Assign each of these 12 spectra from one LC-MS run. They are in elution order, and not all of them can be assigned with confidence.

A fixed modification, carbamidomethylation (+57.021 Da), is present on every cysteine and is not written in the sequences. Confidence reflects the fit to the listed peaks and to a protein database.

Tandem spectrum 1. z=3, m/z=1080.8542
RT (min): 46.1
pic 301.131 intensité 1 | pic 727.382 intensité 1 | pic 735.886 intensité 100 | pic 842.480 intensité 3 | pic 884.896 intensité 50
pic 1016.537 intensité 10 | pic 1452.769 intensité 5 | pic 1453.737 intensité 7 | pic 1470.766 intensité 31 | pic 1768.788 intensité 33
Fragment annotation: -
Proposed sequence: ERLEQSVSSVAWIAPDDSMQDHPTVVWR isolated at M+2 35%; else ERLEQSVSSVAWIAPDDSMQ(+0.98)DHPTVVWR isolated at M+1 10%; else ERLEQ(+0.98)SVSSVAWIAPDDSMQDHPTVVWR isolated at M+1 10%
Either deamidation, or the instrument picked a heavier isotope.

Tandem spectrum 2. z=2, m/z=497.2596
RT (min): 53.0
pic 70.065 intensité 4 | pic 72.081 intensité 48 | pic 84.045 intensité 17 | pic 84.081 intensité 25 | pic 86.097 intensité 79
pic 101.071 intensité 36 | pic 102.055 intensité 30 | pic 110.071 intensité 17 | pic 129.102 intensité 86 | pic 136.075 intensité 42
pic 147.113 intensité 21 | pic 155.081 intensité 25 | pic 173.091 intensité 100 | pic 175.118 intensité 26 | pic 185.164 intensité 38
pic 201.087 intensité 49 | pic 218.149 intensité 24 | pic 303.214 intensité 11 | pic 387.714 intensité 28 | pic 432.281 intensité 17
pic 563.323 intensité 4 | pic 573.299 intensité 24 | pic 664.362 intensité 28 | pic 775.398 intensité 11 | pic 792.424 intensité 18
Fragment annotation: 147.113 is y1 | 218.149 is y2 | 432.281 is y4 | 563.323 is y5 | 664.362 is y6 | 792.424 is y7 | 201.087 is b2 | 129.102 is y1-H2O | 775.398 is y7-NH3 | 387.714 is y7-H2O++ | 173.091 is a2 | 84.045 is imm E-H2O | 84.081 is imm K-NH3 | 86.097 is imm L/I | 101.071 is imm Q | 102.055 is imm E
Proposed sequence: AEQTMTLAK isolated at M+1 99%

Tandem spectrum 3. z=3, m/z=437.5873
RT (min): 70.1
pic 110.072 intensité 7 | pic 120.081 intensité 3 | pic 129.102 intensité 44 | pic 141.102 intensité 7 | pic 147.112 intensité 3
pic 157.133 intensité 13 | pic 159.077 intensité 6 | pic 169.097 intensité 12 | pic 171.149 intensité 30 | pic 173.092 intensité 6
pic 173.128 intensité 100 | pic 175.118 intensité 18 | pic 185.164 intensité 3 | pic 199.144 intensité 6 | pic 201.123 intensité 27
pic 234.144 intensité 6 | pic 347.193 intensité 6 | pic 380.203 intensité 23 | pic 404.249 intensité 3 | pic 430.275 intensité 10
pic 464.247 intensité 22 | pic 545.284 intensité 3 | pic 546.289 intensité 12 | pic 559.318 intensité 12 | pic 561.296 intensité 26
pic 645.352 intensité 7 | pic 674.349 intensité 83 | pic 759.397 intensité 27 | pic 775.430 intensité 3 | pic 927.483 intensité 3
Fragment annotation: 147.112 is y1 | 561.296 is y4 | 759.397 is y6 | 380.203 is y6++ | 927.483 is y8 | 464.247 is y8++ | 199.144 is b2 | 129.102 is y1-H2O | 171.149 is a2
Proposed sequence: VVALPAPTEREK isolated at M+1 85%

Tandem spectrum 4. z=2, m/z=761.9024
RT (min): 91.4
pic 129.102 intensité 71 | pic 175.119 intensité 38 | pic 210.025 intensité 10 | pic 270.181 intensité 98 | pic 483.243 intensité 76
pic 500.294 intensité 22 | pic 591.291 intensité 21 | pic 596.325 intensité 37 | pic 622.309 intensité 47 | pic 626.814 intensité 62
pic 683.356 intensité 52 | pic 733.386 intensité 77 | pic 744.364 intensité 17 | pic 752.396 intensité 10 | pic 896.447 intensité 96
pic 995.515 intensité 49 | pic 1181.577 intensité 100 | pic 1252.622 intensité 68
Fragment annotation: 175.119 is y1 | 483.243 is y4 | 596.325 is y5 | 733.386 is y6 | 896.447 is y7 | 995.515 is y8 | 1181.577 is y10 | 591.291 is y10++ | 1252.622 is y11 | 626.814 is y11++ | 683.356 is y12++ | 270.181 is b3 | 129.102 is a2 | 752.396 is prec-H2O++
Proposed sequence: GVIAGEVYHLGNHR isolated at M+1 99%

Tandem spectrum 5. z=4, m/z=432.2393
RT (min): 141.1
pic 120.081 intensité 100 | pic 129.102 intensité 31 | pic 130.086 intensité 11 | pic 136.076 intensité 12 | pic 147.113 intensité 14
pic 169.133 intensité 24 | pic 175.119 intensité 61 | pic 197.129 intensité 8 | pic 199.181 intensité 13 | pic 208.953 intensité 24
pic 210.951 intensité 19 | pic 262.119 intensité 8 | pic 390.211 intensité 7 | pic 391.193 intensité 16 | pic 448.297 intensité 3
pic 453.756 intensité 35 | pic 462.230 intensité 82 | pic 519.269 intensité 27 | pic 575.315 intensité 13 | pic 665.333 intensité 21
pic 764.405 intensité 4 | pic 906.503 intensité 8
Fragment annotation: 175.119 is y1 | 391.193 is y3 | 462.230 is y4 | 575.315 is y5 | 906.503 is b8 | 453.756 is b8++ | 120.081 is imm F
Proposed sequence: HKAILIDDFPIASER isolated at M+1 90%

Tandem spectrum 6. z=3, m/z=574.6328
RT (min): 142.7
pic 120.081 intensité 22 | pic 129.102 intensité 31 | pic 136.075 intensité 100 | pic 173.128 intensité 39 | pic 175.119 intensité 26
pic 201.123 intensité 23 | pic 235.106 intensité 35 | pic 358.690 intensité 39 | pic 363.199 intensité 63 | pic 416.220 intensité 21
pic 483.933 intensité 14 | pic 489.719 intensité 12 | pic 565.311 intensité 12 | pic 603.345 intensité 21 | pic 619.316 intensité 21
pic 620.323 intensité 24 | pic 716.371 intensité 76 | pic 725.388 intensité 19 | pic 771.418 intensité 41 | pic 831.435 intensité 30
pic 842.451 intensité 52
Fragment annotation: 619.316 is y5 | 716.371 is y6 | 358.690 is y6++ | 201.123 is b3++ | 771.418 is b7 | 842.451 is b8 | 129.102 is y1-H2O | 235.106 is AY internal | 120.081 is imm F | 136.075 is imm Y | 620.323 is y5 isotope
Proposed sequence: LRMGIEAAYPPFNNK isolated at M+1 90%

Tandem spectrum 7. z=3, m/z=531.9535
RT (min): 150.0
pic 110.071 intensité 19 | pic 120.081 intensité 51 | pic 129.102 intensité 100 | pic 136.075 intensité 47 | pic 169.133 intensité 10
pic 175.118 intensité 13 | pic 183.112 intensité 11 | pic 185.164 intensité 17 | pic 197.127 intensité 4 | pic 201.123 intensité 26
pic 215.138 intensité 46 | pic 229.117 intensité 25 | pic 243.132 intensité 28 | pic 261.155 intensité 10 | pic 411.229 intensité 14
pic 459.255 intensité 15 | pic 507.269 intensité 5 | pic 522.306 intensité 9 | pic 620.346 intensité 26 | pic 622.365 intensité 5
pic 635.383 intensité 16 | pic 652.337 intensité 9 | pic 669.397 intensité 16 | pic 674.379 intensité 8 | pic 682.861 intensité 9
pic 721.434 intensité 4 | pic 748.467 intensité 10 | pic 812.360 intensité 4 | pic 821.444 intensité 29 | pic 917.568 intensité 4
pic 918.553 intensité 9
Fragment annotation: 175.118 is y1 | 522.306 is y4 | 635.383 is y5 | 748.467 is y6 | 682.861 is y12++ | 229.117 is b2 | 201.123 is a2 | 110.071 is imm H | 136.075 is imm Y
Proposed sequence: LDGYGTTHLLYLAR isolated at M+1 90%

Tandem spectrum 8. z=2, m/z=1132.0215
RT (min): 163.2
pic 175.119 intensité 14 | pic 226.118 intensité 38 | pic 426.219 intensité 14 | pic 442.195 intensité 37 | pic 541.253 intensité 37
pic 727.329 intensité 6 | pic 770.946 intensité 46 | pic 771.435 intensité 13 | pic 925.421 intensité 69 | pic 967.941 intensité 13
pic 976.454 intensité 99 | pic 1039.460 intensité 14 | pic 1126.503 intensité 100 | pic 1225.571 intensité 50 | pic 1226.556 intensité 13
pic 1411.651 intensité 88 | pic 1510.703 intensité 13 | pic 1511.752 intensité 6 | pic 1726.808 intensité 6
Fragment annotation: 175.119 is y1 | 426.219 is y3 | 541.253 is y4 | 727.329 is y5 | 925.421 is y7 | 1039.460 is y8 | 1126.503 is y9 | 1225.571 is y10 | 1411.651 is y11 | 1510.703 is y12 | 1726.808 is y14 | 976.454 is y16++ | 967.941 is y16-NH3++ | 226.118 is PQ internal | 442.195 is PQSE internal
Proposed sequence: YFPQSEVWVSNPTWDNHR isolated at M+1 99%

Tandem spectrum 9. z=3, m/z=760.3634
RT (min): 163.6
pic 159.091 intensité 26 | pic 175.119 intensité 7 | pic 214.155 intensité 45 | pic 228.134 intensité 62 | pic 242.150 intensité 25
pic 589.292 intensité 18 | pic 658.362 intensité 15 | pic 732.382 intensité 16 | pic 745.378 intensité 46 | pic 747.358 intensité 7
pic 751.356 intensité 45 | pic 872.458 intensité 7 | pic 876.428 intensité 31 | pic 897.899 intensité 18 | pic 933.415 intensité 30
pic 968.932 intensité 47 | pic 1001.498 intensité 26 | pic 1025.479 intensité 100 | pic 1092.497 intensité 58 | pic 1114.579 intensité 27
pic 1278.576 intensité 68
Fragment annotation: 175.119 is y1 | 897.899 is y15++ | 933.415 is y16++ | 968.932 is y17++ | 1025.479 is y18++ | 228.134 is b2 | 242.150 is AGI internal
Proposed sequence: VQLAAGIDEERMLSEEAMER isolated at M+2 90%

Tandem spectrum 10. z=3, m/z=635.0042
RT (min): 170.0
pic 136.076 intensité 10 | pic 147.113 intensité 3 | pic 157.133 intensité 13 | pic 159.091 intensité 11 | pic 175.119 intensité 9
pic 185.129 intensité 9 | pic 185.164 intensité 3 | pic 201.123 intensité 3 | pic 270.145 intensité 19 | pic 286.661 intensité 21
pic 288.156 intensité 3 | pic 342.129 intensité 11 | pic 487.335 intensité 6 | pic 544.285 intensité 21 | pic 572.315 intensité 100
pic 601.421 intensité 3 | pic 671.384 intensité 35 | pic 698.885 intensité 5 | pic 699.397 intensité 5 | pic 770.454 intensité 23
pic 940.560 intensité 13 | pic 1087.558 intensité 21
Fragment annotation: 175.119 is y1 | 572.315 is y5 | 286.661 is y5++ | 671.384 is y6 | 770.454 is y7 | 940.560 is y9 | 288.156 is b3 | 270.145 is b3-H2O | 201.123 is TV internal | 342.129 is PED internal
Proposed sequence: STVFPEDSVGLVVPQTAR isolated at M+1 90%

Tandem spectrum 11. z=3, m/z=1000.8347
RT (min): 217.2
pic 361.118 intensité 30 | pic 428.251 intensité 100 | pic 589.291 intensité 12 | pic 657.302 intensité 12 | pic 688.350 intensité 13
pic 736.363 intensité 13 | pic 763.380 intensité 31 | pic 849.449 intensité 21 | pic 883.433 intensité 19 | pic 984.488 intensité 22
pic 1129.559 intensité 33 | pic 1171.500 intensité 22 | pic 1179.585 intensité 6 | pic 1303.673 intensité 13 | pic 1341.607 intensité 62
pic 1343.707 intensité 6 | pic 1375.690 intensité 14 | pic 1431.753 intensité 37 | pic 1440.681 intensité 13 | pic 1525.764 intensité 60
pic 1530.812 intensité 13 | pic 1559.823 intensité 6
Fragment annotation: 428.251 is y4 | 1171.500 is y11 | 1341.607 is y13 | 1440.681 is y14 | 1179.585 is y22++ | 1375.690 is b12 | 688.350 is b12++ | 1559.823 is b14 | 849.449 is b16-H2O++
Proposed sequence: TLDQALPFRDAFIAVGLDSSEMGHPPSK isolated at M+1 60%

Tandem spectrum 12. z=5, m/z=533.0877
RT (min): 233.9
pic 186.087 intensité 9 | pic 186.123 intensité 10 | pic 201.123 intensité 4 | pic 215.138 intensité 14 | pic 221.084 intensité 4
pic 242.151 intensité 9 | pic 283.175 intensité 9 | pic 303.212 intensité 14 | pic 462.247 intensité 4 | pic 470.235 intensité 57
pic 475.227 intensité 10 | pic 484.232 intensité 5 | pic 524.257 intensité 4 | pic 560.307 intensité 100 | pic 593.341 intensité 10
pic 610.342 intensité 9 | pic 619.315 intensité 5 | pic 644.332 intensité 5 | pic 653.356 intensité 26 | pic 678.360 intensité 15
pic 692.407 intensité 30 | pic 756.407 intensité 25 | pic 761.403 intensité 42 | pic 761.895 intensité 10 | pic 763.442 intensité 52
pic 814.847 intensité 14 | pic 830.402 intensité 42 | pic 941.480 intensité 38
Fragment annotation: 303.212 is y2 | 692.407 is y5 | 763.442 is y6 | 560.307 is y9++ | 653.356 is y11++ | 761.403 is y13++ | 593.341 is b6 | 756.407 is b7 | 941.480 is b9 | 678.360 is b13++ | 462.247 is b5-H2O | 619.315 is b12-NH3++ | 186.087 is AN internal | 215.138 is TL internal | 242.151 is LQ internal
Proposed sequence: GIHATLYANVVDTSVDLQALFEKR isolated at M+1 90%

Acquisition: The sample originates from Pseudomonas putida KT2440. Sample details: strain: PaW85 (KT2440 isogenic); material: whole cells; genotype: wild type; medium: M9 glucose + casamino acids; time: mid-log phase. Digest: trypsin. Spectrometer: LTQ Orbitrap XL.